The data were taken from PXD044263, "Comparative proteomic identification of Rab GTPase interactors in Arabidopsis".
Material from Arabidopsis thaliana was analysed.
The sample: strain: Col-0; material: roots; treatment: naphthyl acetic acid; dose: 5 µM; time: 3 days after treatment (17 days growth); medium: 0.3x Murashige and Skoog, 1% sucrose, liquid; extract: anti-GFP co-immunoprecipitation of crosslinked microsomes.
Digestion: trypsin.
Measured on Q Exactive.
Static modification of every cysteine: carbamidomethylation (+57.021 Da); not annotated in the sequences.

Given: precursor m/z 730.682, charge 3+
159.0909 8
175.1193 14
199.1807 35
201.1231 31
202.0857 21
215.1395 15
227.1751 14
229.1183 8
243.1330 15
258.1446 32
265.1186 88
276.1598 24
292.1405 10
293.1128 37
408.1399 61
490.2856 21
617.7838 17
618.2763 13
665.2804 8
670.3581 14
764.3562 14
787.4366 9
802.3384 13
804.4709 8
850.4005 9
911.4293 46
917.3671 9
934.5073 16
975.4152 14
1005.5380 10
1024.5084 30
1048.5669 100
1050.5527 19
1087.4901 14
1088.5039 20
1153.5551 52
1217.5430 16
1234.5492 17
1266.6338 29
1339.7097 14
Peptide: YEDLESNPGHPFSAGVTLEK
Reliability: good, 90%
Formula: C97H144N24O34
Share of listed intensity explained: 50%
Backbone bonds with an ion: 6 of 19
Peak assignments:
276.1598,y2 +EK
490.2856,y4 +TL
1048.5669,y10
1339.7097,y13 +PGH
670.3581,y13(2+)
293.1128,b2 +YE
408.1399,b3 +D
258.1446,y2-H2O
265.1186,a2
201.1231,int(VT)
215.1395,int(TL)
229.1183,int(DL)
243.1330,int(LE)
292.1405,int(PGH)